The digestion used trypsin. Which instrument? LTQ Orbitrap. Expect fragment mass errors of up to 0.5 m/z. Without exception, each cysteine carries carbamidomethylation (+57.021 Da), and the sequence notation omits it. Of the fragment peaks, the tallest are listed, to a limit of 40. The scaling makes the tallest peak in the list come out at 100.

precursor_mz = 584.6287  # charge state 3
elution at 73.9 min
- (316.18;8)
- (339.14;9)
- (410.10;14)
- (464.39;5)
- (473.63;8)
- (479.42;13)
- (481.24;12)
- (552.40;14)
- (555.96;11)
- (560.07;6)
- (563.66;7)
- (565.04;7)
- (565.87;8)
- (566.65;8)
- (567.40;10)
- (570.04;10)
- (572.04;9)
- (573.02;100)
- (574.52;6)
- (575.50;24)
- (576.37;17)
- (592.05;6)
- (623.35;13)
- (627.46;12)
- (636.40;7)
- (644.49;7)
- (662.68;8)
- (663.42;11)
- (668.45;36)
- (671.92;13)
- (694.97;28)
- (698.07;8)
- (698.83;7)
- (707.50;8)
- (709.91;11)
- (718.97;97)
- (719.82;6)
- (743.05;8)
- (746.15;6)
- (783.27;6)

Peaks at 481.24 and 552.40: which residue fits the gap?
Taking the difference yields 71.16, in agreement with alanine (A), residue mass 71.04.

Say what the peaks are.
mz,ion
339.14,y3+ +ASR(+6)
410.10,y4+ +A
481.24,y5+ +A
552.40,y6+ +A
623.35,y7+ +A
668.45,y13++
718.97,y14++ +T
316.18,b2+ +WE
636.40,b11++
671.92,b12++ +A
707.50,b13++ +A
743.05,b14++ +A
627.46,b11-H2O++

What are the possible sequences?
{"WETPYMHALAAAAASR(+6)": "99%"}